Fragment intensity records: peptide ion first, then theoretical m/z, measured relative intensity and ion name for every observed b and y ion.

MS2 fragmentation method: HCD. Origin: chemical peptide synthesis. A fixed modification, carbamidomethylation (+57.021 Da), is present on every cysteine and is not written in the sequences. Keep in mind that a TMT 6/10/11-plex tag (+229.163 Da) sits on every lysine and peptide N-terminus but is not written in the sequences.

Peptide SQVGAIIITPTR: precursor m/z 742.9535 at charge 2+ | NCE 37
175.1190 46 y1
317.2022 36 b1
373.2194 29 y3
445.2608 64 b2
474.2671 18 y4
544.3292 29 b3
587.3511 14 y5
601.3507 25 b4
672.3878 82 b5
700.4352 18 y6
785.4719 100 b6
813.5193 14 y7
884.5564 7 y8
898.5559 71 b7
941.5778 61 y9
1011.6400 29 b8
1040.6462 32 y10
1112.6876 18 b9
1168.7048 25 y11

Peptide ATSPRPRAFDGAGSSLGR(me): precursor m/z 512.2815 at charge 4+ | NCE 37
189.1346 12 y1
223.6397 2 y4(2+)
246.1561 13 y2
267.1557 2 y5(2+)
301.2073 21 b1
332.5364 5 b7(3+)
356.2155 2 b8(3+)
359.2401 13 y3
371.7241 7 b5(2+)
402.2550 40 b2
405.2383 2 b9(3+)
420.2505 3 b6(2+)
443.5806 100 b10(3+)
446.2722 23 y4
462.5878 6 b11(3+)
486.2668 4 b12(3+)
489.2870 100 b3
505.2740 11 b13(3+)
519.9464 34 y15(3+)
533.3042 13 y5
534.2846 8 b14(3+)
548.9570 9 y16(3+)
563.2953 10 b15(3+)
582.6396 12 y17(3+)
590.3256 28 y6
600.9900 3 b16(3+)
607.3538 2 b9(2+)
619.9971 19 b17(3+)
652.8389 11 y13(2+)
661.3628 7 y7
664.8672 2 b10(2+)
693.3780 8 b11(2+)
718.3842 36 y8
757.4073 1 b13(2+)
833.4112 2 y9
844.4393 1 b15(2+)

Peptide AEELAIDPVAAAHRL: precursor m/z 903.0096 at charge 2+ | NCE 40
288.2030 6 y2
301.2073 33 b1
425.2619 4 y3
430.2499 28 b2
496.2990 3 y4
559.2925 45 b3
567.3362 4 y5
638.3733 4 y6
672.3766 31 b4
743.4137 30 b5
834.4944 100 y8
856.4977 10 b6
949.5214 3 y9
971.5247 35 b7
1062.6055 2 y10
1068.5775 1 b8
1133.6426 4 y11
1246.7267 2 y12

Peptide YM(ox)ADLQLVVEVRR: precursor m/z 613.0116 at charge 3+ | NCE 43
175.1190 100 y1
215.6479 13 y3(2+)
280.1692 3 y4(2+)
329.7034 8 y5(2+)
331.2201 5 y2
379.2376 6 y6(2+)
393.2336 22 b1
430.2885 12 y3
435.7796 7 y7(2+)
499.8089 3 y8(2+)
540.2689 12 b2
556.3510 21 y9(2+)
559.3311 8 y4
611.3060 6 b3
649.3830 6 y11(2+)
658.3995 17 y5
726.3330 32 b4
757.4679 11 y6
831.9579 2 b12(2+)
839.4171 7 b5
870.5519 6 y7
967.4756 7 b6
998.6105 2 y8

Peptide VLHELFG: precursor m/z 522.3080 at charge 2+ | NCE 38
223.1077 12 y2
329.2386 9 b1
354.7157 100 b4(2+)
411.2578 18 b5(2+)
442.3227 42 b2
579.3816 27 b3
708.4242 18 b4
821.5082 2 b5

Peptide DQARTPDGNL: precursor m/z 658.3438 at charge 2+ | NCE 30
246.1448 1 y2
345.1971 19 b1
401.2245 6 b5(2+)
473.2557 4 b2
507.2643 100 b7(2+)
515.2460 7 y5
535.7750 3 b8(2+)
544.2928 5 b3
592.7965 18 b9(2+)
616.2937 4 y6
700.3940 3 b4
772.3948 1 y7
843.4319 2 y8
971.4905 8 y9

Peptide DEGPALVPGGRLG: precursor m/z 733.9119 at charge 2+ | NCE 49
189.1234 9 y2
328.1979 17 y7(2+)
345.1971 100 b1
402.2459 6 y4
459.2674 3 y5
474.2397 43 b2
531.2612 63 b3
556.3202 34 y6
628.3140 24 b4
655.3886 5 y7
699.3511 65 b5
768.4727 3 y8
812.4351 15 b6
839.5098 2 y9
911.5035 2 b7
936.5625 3 y10
993.5840 7 y11
1122.6266 6 y12

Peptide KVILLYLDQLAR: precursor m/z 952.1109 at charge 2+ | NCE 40
175.1190 41 y1
246.1561 6 y2
359.2401 6 y3
487.2987 100 y4
587.4281 52 b1
594.9097 29 b6(2+)
602.3256 5 y5
651.4517 7 b7(2+)
686.4965 31 b2
708.9651 40 b8(2+)
715.4097 3 y6
772.9944 8 b9(2+)
799.5806 30 b3
829.5365 2 b10(2+)
878.4730 9 y7
912.6647 29 b4
991.5571 9 y8
1025.7487 28 b5
1104.6411 12 y9
1188.8120 10 b6
1217.7252 15 y10
1301.8961 5 b7
1316.7937 21 y11
1416.9231 15 b8

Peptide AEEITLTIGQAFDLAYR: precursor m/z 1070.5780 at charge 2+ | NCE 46
175.1190 49 y1
301.2073 54 b1
338.1823 9 y2
409.2194 11 y3
430.2499 76 b2
522.3035 45 y4
559.2925 100 b3
637.3304 2 y5
672.3766 39 b4
773.4243 34 b5
855.4359 2 y7
886.5083 9 b6
987.5560 8 b7
1040.5160 3 y9
1157.6615 2 b9

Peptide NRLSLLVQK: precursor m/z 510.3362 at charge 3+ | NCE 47
250.6608 42 b2(2+)
344.2131 10 b1
350.7188 34 b4(2+)
376.2757 100 y1
407.2608 28 b5(2+)
463.8029 15 b6(2+)
500.3142 9 b2
515.3471 10 y7(2+)
603.4027 30 y3
700.4304 14 b4
716.4868 13 y4
813.5144 10 b5
926.5984 17 b6

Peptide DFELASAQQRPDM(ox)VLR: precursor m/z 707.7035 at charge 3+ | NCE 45
175.1190 76 y1
288.2030 10 y2
345.1971 51 b1
387.2714 10 y3
492.2656 28 b2
534.3068 1 y4
621.3082 100 b3
649.3338 1 y5
688.3620 5 b10(2+)
734.3922 48 b4
746.3865 2 y6
794.4019 24 b12(2+)
805.4293 29 b5
892.4614 16 b6
963.4985 6 b7
1091.5570 5 b8
1219.6156 3 b9

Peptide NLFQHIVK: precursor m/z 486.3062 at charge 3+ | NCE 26
344.2131 1 b1
363.2472 19 y4(2+)
376.2757 20 y1
435.2452 90 b5(2+)
457.2972 9 b2
475.3441 100 y2
491.7872 39 b6(2+)
541.3214 7 b7(2+)
588.4282 41 y3
604.3656 15 b3
725.4871 9 y4
732.4242 55 b4
869.4831 9 b5

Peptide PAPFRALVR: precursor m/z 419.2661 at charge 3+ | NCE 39
175.1190 100 y1
274.1874 8 y2
307.7085 2 y5(2+)
327.2230 2 b1
381.2427 8 y6(2+)
387.2714 13 y3
398.2601 93 b2
399.7448 19 b5(2+)
429.7690 12 y7(2+)
435.2634 14 b6(2+)
458.3085 34 y4
465.2876 6 y8(2+)
491.8054 24 b7(2+)
495.3128 1 b3
541.3396 16 b8(2+)
642.3813 6 b4
858.5308 2 y7
982.6036 1 b7

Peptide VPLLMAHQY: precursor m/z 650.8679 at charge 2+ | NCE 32
182.0812 3 y1
310.1397 17 y2
329.2386 61 b1
426.2914 1 b2
447.1987 30 y3
496.3016 54 b7(2+)
518.2358 8 y4
539.3754 14 b3
560.3309 87 b8(2+)
649.2762 4 y5
652.4595 47 b4
762.3604 2 y6
783.5000 44 b5
854.5371 100 b6
972.4971 17 y8
991.5960 17 b7